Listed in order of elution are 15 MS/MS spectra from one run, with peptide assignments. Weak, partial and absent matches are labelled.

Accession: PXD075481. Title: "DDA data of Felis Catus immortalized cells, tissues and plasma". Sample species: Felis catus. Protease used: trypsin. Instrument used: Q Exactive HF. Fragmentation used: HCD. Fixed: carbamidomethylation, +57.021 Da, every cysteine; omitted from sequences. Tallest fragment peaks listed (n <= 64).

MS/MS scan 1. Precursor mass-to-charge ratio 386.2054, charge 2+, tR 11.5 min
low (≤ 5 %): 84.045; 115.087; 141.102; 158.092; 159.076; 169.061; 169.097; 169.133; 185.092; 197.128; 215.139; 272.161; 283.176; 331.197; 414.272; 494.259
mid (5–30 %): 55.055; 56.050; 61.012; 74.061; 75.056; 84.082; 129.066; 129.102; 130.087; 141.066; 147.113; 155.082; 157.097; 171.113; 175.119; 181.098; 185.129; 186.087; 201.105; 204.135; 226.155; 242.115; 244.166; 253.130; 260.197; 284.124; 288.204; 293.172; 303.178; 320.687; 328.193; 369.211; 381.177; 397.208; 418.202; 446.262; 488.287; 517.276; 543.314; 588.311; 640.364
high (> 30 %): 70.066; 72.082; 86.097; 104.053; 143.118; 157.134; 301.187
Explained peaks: 70.066 is Imm-P | 84.045 is Imm-E-H2O | 84.082 is Imm-K-NH3 | 86.097 is Imm-L/I | 104.053 is Imm-M | 129.102 is y1-H2O | 130.087 is y1-NH3 | 147.113 is y1 | 201.105 is a2 | 260.197 is y2 | 272.161 is y5++ | 284.124 is PGE internal | 320.687 is y6++ | 381.177 is PPGE internal | 397.208 is PGEI internal | 446.262 is y4 | 494.259 is PPGEI internal | 543.314 is y5 | 640.364 is y6
Hits:
1. MPPGEIK [leaning, 80%]

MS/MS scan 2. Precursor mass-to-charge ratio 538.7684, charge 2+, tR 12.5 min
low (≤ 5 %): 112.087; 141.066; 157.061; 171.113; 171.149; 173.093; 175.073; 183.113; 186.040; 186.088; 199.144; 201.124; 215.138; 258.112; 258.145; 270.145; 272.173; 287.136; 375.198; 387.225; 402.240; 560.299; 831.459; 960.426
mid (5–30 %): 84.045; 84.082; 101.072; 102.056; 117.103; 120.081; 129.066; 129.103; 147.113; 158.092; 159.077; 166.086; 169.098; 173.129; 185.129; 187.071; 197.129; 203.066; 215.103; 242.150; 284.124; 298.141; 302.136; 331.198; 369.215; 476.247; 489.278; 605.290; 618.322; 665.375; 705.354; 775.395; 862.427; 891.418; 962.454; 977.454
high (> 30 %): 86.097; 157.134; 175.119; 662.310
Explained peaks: 84.045 is Imm-E-H2O | 84.082 is Imm-K-NH3 | 102.056 is Imm-E | 112.087 is Imm-R-NH3 | 158.092 is y1-NH3 | 175.119 is y1 | 258.145 is b2 | 489.278 is y4 | 618.322 is y5 | 705.354 is y6
Hits:
1. KENSEGEKR [fairly confident, 85%]
Modifications: none
Formula: C42H73N15O18
Precursor error: -3.3 ppm
Protein: peptidylprolyl isomerase (PPIG, A0ABI8A750)

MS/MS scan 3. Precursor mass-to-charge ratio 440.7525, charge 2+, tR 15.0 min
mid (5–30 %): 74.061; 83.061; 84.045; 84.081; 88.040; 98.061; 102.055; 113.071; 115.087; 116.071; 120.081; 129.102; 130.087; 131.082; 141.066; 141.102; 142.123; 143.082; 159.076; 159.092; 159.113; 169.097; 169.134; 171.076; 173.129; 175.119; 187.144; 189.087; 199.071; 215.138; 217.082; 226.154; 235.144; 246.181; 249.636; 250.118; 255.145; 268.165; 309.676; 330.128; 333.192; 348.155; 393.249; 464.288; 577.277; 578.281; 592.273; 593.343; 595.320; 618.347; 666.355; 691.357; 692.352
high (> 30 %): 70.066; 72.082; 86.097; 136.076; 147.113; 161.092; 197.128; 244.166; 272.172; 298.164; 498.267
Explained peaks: 70.066 is Imm-P | 74.061 is Imm-T | 84.045 is Imm-E-H2O | 86.097 is Imm-L/I | 102.055 is Imm-E | 175.119 is y1 | 187.144 is a2 | 197.128 is b2-H2O | 215.138 is b2 | 249.636 is y4++ | 255.145 is y2-NH3 | 268.165 is b3-H2O | 272.172 is y2 | 298.164 is y5++ | 498.267 is y4 | 595.320 is y5 | 666.355 is y6
Hits:
1. LTAPPEPR [leaning, 75%]

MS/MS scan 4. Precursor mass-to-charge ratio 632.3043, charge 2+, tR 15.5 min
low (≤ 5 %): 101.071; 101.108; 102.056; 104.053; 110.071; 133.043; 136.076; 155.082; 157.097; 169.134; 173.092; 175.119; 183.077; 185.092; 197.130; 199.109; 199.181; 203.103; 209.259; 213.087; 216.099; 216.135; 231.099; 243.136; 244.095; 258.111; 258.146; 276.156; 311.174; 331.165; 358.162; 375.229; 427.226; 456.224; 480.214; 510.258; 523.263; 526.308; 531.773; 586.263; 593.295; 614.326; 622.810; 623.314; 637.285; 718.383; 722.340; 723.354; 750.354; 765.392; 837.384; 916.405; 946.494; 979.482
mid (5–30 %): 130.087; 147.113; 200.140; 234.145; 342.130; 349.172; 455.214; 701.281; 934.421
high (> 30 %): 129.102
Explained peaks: none
Hits: no confident match

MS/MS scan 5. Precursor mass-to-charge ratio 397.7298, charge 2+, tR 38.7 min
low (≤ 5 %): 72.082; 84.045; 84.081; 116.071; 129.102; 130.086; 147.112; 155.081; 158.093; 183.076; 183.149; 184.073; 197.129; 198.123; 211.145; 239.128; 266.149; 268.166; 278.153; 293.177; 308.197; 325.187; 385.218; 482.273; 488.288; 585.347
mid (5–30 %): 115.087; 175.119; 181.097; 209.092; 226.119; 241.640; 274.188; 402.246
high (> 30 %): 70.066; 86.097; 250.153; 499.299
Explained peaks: 70.066 is Imm-P | 72.082 is Imm-V | 84.045 is a1 | 86.097 is Imm-L/I | 155.081 is a2 | 158.093 is y1-NH3 | 175.119 is y1 | 183.076 is b2 | 183.149 is LP-CO internal | 198.123 is PQ-CO internal | 211.145 is LP internal | 226.119 is PQ internal | 241.640 is y4-NH3++ | 250.153 is y4++ | 268.166 is a3 | 274.188 is y2 | 278.153 is b3-H2O | 325.187 is PQV internal | 385.218 is y3-NH3 | 402.246 is y3 | 482.273 is y4-NH3 | 499.299 is y4
Hits:
1. [-17.0265]-QALPQVR [fairly confident, 85%]
Modifications: cyclisation to pyroglutamate on the N-terminus
Formula: C35H59N11O10
Precursor error: +0.5 ppm
Protein: C2 domain-containing protein (CPNE1, A0ABI7ZVQ2)

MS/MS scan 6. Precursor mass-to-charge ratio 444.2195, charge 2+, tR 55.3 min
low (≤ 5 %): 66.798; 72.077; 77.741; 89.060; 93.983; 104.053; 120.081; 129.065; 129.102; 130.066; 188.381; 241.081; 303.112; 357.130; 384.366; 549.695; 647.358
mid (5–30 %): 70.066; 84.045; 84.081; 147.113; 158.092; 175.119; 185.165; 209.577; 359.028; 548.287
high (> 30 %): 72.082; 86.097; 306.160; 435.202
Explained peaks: 72.082 is Imm-V | 84.045 is a1 | 86.097 is Imm-L/I | 104.053 is Imm-M | 158.092 is y1-NH3 | 175.119 is y1 | 241.081 is b2 | 306.160 is y2 | 435.202 is y3 | 548.287 is y4 | 647.358 is y5
Hits:
1. [-17.0265]-QEVLEMR [fairly confident, 85%]
Modifications: cyclisation to pyroglutamate on the N-terminus
Formula: C37H62N10O13S
Precursor error: +2.9 ppm
Protein: Transforming acidic coiled-coil-containing protein C-terminal domain-containing protein (TACC1, A0ABI7ZDI5)

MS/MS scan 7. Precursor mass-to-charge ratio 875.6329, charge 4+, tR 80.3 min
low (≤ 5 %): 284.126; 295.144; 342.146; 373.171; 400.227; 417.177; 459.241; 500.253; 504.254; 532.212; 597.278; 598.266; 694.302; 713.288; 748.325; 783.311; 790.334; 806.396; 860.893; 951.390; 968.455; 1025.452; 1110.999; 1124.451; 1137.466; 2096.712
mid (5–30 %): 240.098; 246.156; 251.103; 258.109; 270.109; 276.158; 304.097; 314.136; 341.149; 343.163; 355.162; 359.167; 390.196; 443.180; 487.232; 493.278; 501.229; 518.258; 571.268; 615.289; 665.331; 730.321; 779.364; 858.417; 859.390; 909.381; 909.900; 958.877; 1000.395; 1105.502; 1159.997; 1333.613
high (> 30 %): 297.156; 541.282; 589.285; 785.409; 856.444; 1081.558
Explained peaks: none
Hits: unassigned

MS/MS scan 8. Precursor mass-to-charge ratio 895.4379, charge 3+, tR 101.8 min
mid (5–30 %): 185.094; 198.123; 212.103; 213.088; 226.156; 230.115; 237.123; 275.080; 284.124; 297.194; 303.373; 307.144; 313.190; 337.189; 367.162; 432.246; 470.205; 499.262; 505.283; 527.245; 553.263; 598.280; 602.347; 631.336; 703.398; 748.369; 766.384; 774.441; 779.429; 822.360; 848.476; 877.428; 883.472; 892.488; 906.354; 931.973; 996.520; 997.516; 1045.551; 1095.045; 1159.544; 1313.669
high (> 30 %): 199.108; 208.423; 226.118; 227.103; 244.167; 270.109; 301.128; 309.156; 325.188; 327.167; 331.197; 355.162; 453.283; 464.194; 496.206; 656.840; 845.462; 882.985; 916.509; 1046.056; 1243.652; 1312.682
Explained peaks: none
Hits: not identified

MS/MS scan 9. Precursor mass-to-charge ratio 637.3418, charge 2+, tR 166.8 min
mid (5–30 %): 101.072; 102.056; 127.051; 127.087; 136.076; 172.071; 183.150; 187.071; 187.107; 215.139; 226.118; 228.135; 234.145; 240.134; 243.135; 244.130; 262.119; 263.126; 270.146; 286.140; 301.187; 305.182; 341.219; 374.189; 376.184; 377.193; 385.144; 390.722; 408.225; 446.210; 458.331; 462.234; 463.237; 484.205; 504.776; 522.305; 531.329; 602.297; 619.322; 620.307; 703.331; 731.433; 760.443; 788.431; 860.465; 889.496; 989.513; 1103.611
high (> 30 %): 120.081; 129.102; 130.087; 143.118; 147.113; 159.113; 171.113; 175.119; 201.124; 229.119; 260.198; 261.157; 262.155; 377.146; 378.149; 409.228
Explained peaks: 101.072 is Imm-Q | 102.056 is Imm-E | 159.113 is a2 | 175.119 is y1 | 187.107 is b2 | 531.329 is y5 | 788.431 is y7
Hits:
1. SVEGLQEGSVLR [tentative, 40%]

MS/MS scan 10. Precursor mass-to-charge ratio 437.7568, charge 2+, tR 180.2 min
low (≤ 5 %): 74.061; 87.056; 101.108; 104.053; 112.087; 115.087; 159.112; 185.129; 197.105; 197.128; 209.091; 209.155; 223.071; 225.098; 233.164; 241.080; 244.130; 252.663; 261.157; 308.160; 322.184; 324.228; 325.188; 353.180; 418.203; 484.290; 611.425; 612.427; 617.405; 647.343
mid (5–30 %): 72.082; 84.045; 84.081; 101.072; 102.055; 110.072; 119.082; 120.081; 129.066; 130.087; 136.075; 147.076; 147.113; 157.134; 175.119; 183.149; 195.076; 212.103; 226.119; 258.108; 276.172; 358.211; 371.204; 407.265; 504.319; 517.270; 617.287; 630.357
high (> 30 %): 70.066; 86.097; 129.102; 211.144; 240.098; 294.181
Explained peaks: 70.066 is Imm-P | 84.045 is Imm-E-H2O | 84.081 is Imm-K-NH3 | 86.097 is Imm-L/I | 101.072 is Imm-Q | 101.108 is Imm-K | 102.055 is a1 | 120.081 is Imm-F | 129.102 is y1-H2O | 130.087 is y1-NH3 | 147.113 is y1 | 183.149 is LP-CO internal | 211.144 is LP internal | 233.164 is IF-CO internal | 240.098 is b2-H2O | 241.080 is b2-NH3 | 252.663 is y4++ | 258.108 is b2 | 261.157 is IF internal | 276.172 is y2-H2O | 294.181 is y2 | 324.228 is LPI internal | 353.180 is b3-H2O | 358.211 is PIF internal | 407.265 is y3 | 504.319 is y4 | 617.405 is y5
Hits:
1. EQLPIFK [leaning, 80%]

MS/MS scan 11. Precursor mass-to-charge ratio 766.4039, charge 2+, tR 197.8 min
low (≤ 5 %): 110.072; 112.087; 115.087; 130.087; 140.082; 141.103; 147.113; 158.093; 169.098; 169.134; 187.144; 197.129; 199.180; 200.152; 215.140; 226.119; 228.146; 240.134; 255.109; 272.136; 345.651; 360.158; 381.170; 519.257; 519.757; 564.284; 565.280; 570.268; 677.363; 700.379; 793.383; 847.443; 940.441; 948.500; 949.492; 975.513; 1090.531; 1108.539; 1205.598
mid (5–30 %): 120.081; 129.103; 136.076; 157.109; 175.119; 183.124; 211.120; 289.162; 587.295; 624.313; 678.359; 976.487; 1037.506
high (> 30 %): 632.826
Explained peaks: none
Hits: no confident match

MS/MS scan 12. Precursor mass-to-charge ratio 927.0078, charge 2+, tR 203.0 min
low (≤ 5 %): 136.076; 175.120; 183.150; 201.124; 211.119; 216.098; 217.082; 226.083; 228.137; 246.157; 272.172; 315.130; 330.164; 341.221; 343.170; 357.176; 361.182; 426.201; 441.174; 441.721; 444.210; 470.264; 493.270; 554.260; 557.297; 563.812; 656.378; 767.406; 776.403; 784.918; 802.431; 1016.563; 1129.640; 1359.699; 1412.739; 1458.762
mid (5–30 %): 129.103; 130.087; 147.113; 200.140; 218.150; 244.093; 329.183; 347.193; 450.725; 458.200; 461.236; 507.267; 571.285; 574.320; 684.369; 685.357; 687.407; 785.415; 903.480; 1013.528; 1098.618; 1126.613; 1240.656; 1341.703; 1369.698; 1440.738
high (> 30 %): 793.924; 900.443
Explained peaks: none
Hits: unassigned

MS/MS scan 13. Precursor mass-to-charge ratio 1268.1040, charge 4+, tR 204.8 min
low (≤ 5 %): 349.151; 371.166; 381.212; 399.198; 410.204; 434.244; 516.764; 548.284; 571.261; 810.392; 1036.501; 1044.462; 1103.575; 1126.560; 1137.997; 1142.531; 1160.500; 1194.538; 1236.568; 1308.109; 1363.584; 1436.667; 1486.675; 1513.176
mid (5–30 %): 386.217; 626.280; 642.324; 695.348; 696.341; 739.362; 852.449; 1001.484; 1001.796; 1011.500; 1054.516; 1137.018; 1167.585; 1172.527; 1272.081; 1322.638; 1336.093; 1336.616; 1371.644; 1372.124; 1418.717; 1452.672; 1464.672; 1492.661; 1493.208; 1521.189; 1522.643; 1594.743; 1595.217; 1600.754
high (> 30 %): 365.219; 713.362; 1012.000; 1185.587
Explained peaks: none
Hits: none found

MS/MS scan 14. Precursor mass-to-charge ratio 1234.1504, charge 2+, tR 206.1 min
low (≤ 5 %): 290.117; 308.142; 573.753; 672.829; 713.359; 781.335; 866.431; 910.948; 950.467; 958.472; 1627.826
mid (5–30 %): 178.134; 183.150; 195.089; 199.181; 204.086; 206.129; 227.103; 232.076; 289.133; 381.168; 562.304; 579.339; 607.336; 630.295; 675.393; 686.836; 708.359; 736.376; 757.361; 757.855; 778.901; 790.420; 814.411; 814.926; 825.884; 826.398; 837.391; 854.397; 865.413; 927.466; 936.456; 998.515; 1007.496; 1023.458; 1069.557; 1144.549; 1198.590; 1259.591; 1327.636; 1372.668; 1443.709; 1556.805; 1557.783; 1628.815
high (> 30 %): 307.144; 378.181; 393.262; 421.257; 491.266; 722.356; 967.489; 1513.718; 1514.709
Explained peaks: none
Hits: not identified

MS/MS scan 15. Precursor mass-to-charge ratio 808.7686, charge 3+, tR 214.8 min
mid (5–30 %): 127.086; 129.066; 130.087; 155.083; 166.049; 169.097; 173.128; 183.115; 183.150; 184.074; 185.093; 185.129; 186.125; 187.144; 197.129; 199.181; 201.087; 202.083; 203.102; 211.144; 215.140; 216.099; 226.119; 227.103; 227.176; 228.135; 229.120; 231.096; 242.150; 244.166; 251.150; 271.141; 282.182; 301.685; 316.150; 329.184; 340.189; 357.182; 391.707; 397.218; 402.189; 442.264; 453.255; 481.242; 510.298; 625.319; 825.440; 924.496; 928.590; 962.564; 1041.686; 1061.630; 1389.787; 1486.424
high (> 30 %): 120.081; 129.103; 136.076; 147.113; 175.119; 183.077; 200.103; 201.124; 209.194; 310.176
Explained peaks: 129.103 is y1-H2O | 130.087 is y1-NH3 | 136.076 is Imm-Y | 147.113 is y1 | 183.077 is b2-NH3 | 200.103 is b2 | 271.141 is b3 | 310.176 is y2 | 316.150 is SLD internal | 510.298 is y4 | 625.319 is y5 | 825.440 is y7 | 924.496 is y8
Hits:
1. AQAETIVSALTTLSNVSLDSIYK [fairly confident, 90%]
Modifications: none
Formula: C106H178N26O38
Precursor error: +1.8 ppm
Protein: Coiled-coil domain containing 90B (CCDC90B, A0ABI7ZD83)